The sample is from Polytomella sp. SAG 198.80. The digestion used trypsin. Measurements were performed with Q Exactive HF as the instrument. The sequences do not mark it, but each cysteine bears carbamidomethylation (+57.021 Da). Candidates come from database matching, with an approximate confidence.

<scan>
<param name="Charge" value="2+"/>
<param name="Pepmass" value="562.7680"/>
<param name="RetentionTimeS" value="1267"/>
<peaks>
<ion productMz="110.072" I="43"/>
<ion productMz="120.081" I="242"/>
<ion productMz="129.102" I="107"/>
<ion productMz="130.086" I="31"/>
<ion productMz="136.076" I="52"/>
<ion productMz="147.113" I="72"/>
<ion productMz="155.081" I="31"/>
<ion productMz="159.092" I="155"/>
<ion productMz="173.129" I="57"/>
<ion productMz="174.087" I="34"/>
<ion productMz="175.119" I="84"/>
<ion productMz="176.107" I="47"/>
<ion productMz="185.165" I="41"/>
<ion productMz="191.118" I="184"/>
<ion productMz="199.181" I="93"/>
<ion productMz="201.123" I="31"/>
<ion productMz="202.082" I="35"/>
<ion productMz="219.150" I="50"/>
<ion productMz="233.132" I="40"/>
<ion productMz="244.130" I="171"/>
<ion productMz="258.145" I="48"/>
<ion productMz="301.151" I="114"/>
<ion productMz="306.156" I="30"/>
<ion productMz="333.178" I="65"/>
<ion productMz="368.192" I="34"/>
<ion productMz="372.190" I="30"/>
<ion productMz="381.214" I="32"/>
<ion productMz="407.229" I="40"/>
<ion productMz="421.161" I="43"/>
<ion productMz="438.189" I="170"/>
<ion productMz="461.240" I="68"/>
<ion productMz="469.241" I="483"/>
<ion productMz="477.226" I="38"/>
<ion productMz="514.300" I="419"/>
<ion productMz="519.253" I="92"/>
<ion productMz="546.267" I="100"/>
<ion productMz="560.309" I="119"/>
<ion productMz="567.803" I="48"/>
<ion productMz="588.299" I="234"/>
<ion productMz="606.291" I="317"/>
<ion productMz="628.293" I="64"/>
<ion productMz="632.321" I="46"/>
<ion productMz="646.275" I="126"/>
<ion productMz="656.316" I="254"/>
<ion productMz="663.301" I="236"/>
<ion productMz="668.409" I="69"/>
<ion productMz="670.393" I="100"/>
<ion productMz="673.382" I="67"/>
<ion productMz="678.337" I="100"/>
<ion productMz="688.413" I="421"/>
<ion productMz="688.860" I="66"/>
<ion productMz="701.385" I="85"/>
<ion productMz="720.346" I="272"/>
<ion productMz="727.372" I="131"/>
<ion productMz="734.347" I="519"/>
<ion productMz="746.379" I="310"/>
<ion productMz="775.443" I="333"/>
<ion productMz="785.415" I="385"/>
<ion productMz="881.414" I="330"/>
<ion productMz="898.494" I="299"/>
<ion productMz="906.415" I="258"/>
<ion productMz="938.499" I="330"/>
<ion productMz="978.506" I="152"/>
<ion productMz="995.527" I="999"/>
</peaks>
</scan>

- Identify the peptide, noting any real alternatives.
  1) AFWNHPAGPQ, probability 99%

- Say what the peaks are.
  * 110.07 = imm. H
* 120.08 = imm. F
* 159.09 = imm. W
* 191.12 = a2
* 244.13 = y2
* 301.15 = y3
* 306.16 = internal-HPA
* 372.19 = y4
* 438.19 = internal-WNH
* 469.24 = y5
* 606.29 = y6
* 720.35 = y7
* 881.41 = b8
* 906.42 = y8

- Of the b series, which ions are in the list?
  b8.

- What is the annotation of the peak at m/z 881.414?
  You are looking at b8 at m/z 881.414, which corresponds to the first 8 residues (AFWNHPAG), charge 1+.